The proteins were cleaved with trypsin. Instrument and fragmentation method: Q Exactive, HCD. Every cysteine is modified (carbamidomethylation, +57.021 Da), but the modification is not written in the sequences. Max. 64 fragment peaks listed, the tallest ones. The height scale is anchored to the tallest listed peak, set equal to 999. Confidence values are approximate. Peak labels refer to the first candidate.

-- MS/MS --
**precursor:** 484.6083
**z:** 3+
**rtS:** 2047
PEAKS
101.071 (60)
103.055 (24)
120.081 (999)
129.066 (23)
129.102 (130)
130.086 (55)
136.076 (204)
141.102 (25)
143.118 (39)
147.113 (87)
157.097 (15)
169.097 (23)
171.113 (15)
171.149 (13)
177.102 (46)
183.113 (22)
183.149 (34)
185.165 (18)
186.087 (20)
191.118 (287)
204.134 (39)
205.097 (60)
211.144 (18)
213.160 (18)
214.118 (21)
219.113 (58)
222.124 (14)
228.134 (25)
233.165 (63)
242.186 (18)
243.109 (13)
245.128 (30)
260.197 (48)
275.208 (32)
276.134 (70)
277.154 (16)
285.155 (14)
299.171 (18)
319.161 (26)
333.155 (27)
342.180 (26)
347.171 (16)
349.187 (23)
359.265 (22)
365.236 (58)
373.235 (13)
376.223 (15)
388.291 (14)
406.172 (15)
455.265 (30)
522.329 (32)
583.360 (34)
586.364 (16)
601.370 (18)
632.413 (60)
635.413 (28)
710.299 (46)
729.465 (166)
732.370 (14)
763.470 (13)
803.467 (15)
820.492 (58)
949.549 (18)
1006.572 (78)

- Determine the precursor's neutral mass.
  Neutral mass: 1450.803 Da; formula: (m/z − 1.00728) × 3.

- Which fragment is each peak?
  y1 (147.113); y2 (275.208); y3 (388.291); y5 (632.413); y6 (729.465); y6^2+ (365.236); y8 (949.549); y9 (1006.572); b2 (219.113); b3 (276.134); b4 (347.171); y1-H2O (129.102); y1-NH3 (130.086); a2 (191.118); GA-CO internal (101.071); GA internal (129.066); AV-CO internal (143.118); VG internal (157.097); AV internal (171.113); FG-CO internal (177.102); FG internal (205.097); VGG internal (214.118); GAV internal (228.134); IK internal (242.186); PF internal (245.128); GAVG internal (285.155); PPF internal (342.180); PPFI internal (455.265); PPFIK internal (583.360); imm. F (120.081); imm. Y (136.076)

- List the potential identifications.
  AFGAVGGYPPFIKK, probability 0.99

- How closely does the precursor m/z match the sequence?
  The calculated value is m/z 484.6064, and the resulting error is +4.0 ppm.

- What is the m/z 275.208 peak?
  You are looking at y2 at m/z 275.208, which corresponds to the last 2 residues (KK), charge 1+.